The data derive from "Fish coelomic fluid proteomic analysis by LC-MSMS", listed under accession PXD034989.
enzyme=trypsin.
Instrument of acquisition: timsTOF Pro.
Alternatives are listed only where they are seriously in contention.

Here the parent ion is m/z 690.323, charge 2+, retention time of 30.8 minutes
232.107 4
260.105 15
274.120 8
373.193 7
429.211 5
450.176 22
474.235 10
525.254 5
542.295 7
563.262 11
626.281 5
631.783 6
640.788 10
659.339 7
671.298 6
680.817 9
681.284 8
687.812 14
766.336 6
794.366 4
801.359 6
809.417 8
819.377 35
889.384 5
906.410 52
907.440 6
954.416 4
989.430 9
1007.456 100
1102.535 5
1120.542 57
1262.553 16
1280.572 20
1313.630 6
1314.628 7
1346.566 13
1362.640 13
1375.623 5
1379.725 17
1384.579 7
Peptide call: VC(+57.02)LTSQQIC(+57.02)DR (confidence 99%)
Modified residues: carbamidomethylation on C2 and carbamidomethylation on C9
Order not shown by the fragments: C9-R11
Interpreted peaks: 450.176 [y(3)] | 563.262 [y(4)] | 819.377 [y(6)] | 906.410 [y(7)] | 1007.456 [y(8)] | 1120.542 [y(9)] | 1280.572 [y(10)] | 640.788 [y(10) 2+] | 260.105 [b(2)] | 373.193 [b(3)] | 474.235 [b(4)] | 801.359 [y(6)-H2O] | 889.384 [y(7)-NH3] | 1102.535 [y(9)-H2O] | 1262.553 [y(10)-H2O] | 631.783 [y(10)-H2O 2+] | 274.120 [internal-C(+57.02)L]